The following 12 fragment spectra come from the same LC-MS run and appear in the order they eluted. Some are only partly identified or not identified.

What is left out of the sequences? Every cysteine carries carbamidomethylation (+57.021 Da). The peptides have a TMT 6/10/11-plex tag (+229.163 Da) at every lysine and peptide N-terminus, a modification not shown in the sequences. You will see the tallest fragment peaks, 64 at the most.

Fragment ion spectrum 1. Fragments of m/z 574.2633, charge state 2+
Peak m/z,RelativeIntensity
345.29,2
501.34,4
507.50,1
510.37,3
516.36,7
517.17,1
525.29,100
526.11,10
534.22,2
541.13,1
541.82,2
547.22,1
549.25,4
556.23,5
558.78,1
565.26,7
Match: DSS[Phospho]SSSLR
Reliability: 0.45
Not ruled out: DS[Phospho]SSSSLR (0.35)
Observed mass: 1146.512 Da
Fragment matches for the first candidate:
549.25,y5+
501.34,b3-H3PO4+
525.29,parent-H3PO4++
565.26,parent-H2O++

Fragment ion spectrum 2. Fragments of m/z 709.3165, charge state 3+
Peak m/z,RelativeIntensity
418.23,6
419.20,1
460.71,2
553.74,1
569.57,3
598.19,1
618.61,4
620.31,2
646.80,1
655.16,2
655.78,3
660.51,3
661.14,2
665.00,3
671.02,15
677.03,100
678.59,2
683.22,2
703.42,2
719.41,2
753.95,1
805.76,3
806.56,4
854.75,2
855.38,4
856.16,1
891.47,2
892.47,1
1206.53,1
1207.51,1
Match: RHS[Phospho]TEGEEGDVSDVGSR
Reliability: 0.70
Not ruled out: RHST[Phospho]EGEEGDVSDVGSR (0.30)
Observed mass: 2124.928 Da
Fragment matches for the first candidate:
418.23,y4+
620.31,y6+
719.41,y7+
891.47,y9+
1206.53,y12+
569.57,b8-H3PO4++
655.78,b10-H3PO4++
805.76,b13-H3PO4++
855.38,b14-H3PO4++
677.03,parent-H3PO4+++
419.20,y4+ 13C
892.47,y9+ 13C

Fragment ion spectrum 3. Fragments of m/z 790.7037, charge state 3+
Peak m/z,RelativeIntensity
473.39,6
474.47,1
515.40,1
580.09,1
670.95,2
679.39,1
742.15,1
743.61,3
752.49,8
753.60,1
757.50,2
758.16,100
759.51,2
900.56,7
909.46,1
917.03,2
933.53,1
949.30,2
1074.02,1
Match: GNS[Phospho]PSDESEERERDPK
Reliability: 0.50
Not ruled out: GNSPSDES[Phospho]EERERDPK (0.20); GNSPS[Phospho]DESEERERDPK (0.20)
Observed mass: 2369.089 Da
Fragment matches for the first candidate:
473.39,y2+
743.61,y10-H2O++
900.56,b14-H3PO4++
758.16,parent-H3PO4+++
474.47,y2+ 13C

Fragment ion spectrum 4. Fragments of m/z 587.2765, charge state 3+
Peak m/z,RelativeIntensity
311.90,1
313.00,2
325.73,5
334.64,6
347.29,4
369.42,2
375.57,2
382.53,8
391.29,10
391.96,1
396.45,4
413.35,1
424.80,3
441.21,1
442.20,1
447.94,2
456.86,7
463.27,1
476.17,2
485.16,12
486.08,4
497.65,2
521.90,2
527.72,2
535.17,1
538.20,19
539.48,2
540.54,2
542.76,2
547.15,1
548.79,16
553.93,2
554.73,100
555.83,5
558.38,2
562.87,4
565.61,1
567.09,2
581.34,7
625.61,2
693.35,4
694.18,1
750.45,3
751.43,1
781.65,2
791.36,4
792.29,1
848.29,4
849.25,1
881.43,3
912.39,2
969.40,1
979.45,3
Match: AEHTLMGPGGS[Phospho]THR
Reliability: 0.85
Not ruled out: AEHTLMGPGGST[Phospho]HR (0.15)
Monoisotopic mass: 1758.8076 Da; Error: +0.1 ppm; Observed mass: 1758.808 Da; Order not fixed by the main ion series: A1-T4, P8-R14
Fragment matches for the first candidate:
791.36,y7+
396.45,y7++
848.29,y8+
424.80,y8++
979.45,y9+
334.64,b4++
391.29,b5++
456.86,b6++
485.16,b7++
693.35,y7-H3PO4+
347.29,y7-H3PO4++
750.45,y8-H3PO4+
881.43,y9-H3PO4+
625.61,b11-H3PO4++
538.20,y10-NH3++ or y10-H2O++
554.73,parent-H3PO4+++
751.43,y8-H3PO4+ 13C
792.29,y7+ 13C
849.25,y8+ 13C

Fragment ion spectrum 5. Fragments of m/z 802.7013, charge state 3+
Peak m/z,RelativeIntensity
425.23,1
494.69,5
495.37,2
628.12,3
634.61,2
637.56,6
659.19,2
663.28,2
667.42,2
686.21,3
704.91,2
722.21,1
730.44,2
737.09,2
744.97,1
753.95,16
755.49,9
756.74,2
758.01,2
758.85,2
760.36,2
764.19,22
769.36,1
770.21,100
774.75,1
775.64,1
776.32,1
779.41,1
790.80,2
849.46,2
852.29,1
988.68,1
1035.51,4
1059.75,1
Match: REEQTDTS[Phospho]DGESVTHHIR
Reliability: 0.70
Not ruled out: REEQTDT[Phospho]SDGESVTHHIR (0.15)
Observed mass: 2405.082 Da
Fragment matches for the first candidate:
1035.51,y9+
494.69,b6++
686.21,b9++
755.49,b4-NH3+
637.56,b9-H3PO4++
770.21,parent-H3PO4+++

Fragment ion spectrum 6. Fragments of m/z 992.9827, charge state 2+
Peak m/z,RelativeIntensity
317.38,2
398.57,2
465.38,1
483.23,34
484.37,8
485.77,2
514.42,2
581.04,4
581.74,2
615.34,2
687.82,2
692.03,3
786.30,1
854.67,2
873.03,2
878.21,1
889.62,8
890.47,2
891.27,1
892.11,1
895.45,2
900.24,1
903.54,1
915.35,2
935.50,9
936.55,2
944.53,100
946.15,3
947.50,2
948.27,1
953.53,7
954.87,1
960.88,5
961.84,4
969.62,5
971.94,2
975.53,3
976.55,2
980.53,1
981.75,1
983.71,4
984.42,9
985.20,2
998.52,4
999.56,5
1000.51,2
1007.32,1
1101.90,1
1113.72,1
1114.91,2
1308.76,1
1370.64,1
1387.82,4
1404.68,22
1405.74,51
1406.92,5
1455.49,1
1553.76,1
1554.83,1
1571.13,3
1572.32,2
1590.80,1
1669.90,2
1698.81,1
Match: SPS[Phospho]PPPDGSPAATPEIR
Reliability: 0.98
Monoisotopic mass: 1983.9506 Da; Error: +0.1 ppm; Observed mass: 1983.951 Da; Order not fixed by the main ion series: S1-S3, P4-D7, G8-A12, P14-R17
Fragment matches:
514.42,y4+
615.34,y5+
998.52,y10+
1404.68,y14+
581.04,b3+
1387.82,y14-NH3+
483.23,b3-H3PO4+
889.62,b7-H3PO4+
969.62,b7-H2O+
484.37,b3-H3PO4+ 13C
890.47,b7-H3PO4+ 13C

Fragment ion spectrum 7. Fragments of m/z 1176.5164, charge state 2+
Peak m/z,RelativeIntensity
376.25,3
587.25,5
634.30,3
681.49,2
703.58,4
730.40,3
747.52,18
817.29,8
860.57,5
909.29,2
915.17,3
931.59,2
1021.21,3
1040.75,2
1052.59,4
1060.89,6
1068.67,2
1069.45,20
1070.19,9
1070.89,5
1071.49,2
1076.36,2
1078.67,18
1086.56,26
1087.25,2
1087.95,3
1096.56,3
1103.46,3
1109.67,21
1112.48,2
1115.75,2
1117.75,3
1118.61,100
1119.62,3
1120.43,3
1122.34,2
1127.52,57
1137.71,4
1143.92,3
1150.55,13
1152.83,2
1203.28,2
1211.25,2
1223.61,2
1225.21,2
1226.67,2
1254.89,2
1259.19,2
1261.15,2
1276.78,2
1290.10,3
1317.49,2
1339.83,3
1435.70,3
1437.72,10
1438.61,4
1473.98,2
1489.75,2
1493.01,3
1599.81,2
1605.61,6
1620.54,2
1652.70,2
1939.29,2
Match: SETSS[Phospho]NPSS[Phospho]PEICPNK
Reliability: 0.75
Not ruled out: SETSS[Phospho]NPS[Phospho]SPEICPNK (0.10); SETS[Phospho]SNPSS[Phospho]PEICPNK (0.05)
Observed mass: 2351.018 Da
Fragment matches for the first candidate:
376.25,y1+
587.25,y3+
747.52,y4+
860.57,y5+
1086.56,y7+
1437.72,y10+
634.30,b4+
1605.61,b12+
730.40,y4-NH3+
1068.67,y7-H2O+
1069.45,y7-NH3+
817.29,b6-H3PO4+
1127.52,parent-H3PO4++
1438.61,y10+ 13C

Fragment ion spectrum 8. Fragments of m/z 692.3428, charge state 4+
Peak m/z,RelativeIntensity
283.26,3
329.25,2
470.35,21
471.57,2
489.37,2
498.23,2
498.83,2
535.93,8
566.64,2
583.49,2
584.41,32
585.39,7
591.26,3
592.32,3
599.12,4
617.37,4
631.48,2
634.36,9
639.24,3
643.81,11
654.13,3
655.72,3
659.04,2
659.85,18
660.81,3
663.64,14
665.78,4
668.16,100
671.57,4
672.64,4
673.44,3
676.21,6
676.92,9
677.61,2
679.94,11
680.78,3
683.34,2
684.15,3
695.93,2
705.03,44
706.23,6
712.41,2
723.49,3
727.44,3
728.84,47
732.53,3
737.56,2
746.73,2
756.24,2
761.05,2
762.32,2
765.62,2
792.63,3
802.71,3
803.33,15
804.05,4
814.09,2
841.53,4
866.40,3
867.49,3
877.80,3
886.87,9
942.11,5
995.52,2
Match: VPSAPGQES[Phospho]PVPDTKST[Phospho]PPTR
Reliability: 0.75
Not ruled out: VPSAPGQES[Phospho]PVPDTKS[Phospho]TPPTR (0.20)
Observed mass: 2765.342 Da
Fragment matches for the first candidate:
470.35,y4+
705.03,y10++
803.33,y12++
886.87,y13++
329.25,b1+
584.41,b4+
866.40,b7+
995.52,b8+
679.94,b11++
634.36,y14+++ or y5-NH3+
663.64,y16-H3PO4+++ or b5-H2O+
728.84,b12++ or y17+++
668.16,parent-H3PO4++++
585.39,b4+ 13C

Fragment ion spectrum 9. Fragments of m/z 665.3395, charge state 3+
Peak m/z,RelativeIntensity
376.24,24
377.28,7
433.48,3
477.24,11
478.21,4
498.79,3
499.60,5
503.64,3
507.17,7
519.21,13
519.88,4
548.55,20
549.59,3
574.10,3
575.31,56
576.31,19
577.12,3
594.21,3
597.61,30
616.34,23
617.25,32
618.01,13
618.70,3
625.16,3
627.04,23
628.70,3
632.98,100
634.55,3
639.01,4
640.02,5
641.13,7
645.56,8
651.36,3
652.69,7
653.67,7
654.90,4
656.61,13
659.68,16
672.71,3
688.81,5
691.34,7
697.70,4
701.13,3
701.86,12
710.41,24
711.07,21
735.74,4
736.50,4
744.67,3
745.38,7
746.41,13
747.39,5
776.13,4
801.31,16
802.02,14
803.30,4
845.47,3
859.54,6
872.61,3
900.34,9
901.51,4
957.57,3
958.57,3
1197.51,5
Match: ETDPEVHLT[Phospho]WTK
Reliability: 0.95
Monoisotopic mass: 1992.9964 Da; Error: +0.2 ppm; Observed mass: 1992.997 Da; Order not fixed by the main ion series: E1-D3, P4-E5, L8-W10
Fragment matches:
376.24,y1+
477.24,y2+
957.57,y5+
597.61,y7++
575.31,b3+
801.31,b5+
900.34,b6+
519.21,b7++
746.41,y4-H3PO4+
859.54,y5-H3PO4+
498.79,y6-H3PO4++
548.55,y7-H3PO4++
617.25,b9-H3PO4++
710.41,y9++ or b10-H3PO4++
632.98,parent-H3PO4+++
377.28,y1+ 13C
478.21,y2+ 13C
576.31,b3+ 13C
747.39,y4-H3PO4+ 13C
901.51,b6+ 13C

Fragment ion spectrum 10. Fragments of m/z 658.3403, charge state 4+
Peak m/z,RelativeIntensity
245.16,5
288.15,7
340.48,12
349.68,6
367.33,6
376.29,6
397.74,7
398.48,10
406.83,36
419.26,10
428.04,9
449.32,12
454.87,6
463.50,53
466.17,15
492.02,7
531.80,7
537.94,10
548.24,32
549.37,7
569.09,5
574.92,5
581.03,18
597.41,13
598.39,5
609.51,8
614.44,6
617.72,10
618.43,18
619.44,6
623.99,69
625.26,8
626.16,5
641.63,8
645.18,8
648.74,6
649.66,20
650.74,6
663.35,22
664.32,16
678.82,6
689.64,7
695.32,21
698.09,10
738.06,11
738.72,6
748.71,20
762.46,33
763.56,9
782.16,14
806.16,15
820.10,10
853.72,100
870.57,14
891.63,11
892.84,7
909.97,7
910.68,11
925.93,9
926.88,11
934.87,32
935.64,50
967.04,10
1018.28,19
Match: EPIEILPNVCYTACAT[Phospho]LK
Reliability: 0.40
Not ruled out: EPIEILPNVCY[Phospho]TACATLK (0.35); EPIEILPNVCYT[Phospho]ACATLK (0.25)
Observed mass: 2629.332 Da
Fragment matches for the first candidate:
376.29,y1+
245.16,y2++
748.71,y10++
853.72,y12++
910.68,y13++
967.04,y14++
617.72,b9++
698.09,b10++

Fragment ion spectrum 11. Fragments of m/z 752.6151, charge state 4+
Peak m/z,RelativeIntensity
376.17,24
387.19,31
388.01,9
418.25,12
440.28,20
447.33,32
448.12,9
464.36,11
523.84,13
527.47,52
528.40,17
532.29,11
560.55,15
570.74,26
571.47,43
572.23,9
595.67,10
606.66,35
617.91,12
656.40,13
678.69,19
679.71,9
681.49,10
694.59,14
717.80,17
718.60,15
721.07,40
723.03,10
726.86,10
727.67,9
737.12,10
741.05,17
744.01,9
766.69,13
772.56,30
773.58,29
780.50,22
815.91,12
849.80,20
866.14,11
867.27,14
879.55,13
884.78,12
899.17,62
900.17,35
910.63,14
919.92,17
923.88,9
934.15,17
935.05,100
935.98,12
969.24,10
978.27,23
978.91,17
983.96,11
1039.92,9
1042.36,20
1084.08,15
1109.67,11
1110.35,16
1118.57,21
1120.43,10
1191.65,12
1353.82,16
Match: AGSEECVFY[Phospho]TDEVASPLAPDLAK
Reliability: 0.60
Not ruled out: AGS[Phospho]EECVFYTDEVASPLAPDLAK (0.20); AGSEECVFYT[Phospho]DEVASPLAPDLAK (0.05)
Observed mass: 3006.431 Da
Fragment matches for the first candidate:
376.17,y1+
447.33,y2+
560.55,y3+
772.56,y5+
387.19,y5++
527.47,y8++
606.66,y10++
899.17,b13++
978.27,b15++
1118.57,b18++
1109.67,b8+ or b18-H2O++

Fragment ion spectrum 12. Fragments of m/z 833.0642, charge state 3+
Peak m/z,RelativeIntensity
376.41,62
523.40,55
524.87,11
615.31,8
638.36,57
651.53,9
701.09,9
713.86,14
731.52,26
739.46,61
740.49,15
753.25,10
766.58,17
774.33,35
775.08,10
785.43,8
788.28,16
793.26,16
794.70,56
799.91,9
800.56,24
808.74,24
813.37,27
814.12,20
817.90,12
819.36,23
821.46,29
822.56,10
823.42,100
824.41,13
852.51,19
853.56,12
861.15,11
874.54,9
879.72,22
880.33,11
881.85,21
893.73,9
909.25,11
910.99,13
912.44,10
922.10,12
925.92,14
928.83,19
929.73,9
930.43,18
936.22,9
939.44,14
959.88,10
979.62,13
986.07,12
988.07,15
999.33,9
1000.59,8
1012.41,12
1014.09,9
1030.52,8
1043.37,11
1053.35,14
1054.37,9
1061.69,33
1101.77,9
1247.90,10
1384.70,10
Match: EVSADVS[Phospho]EEENFLTDFK
Reliability: 0.85
Not ruled out: EVS[Phospho]ADVSEEENFLTDFK (0.15)
Monoisotopic mass: 2496.1715 Da; Error: -0.3 ppm; Observed mass: 2496.171 Da; Order not fixed by the main ion series: E1-D5, V6-E10, N11-F12
Fragment matches for the first candidate:
376.41,y1+
523.40,y2+
638.36,y3+
739.46,y4+
852.51,y5+
731.52,b5+
1384.70,b10+
823.42,b12++
880.33,b13++
930.43,b14++
988.07,b15++
1061.69,b16++
785.43,y11-H3PO4++
701.09,b11-H3PO4++
774.33,b12-H3PO4++
800.56,parent-H3PO4+++
740.49,y4+ 13C
853.56,y5+ 13C

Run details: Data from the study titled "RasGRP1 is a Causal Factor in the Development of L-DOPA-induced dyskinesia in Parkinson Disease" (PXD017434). Organism: Mus musculus. Striatum lysed in RIPA, acetone precipitated, reduced/alkylated, trypsin digested, TMT labelled and pooled; phosphopeptides enriched with Fe-NTA; nanoLC on PepMap C18 (240 min gradient), Orbitrap Fusion SPS-MS3. Recorded for this sample: material: striatum; treatment: L-DOPA; extract: phosphopeptide enrichment (Fe-NTA). Proteolysis: trypsin. The mass spectrometer used was Orbitrap Fusion, with CID as the fragmentation method. Expect fragment mass errors of up to 0.5 m/z.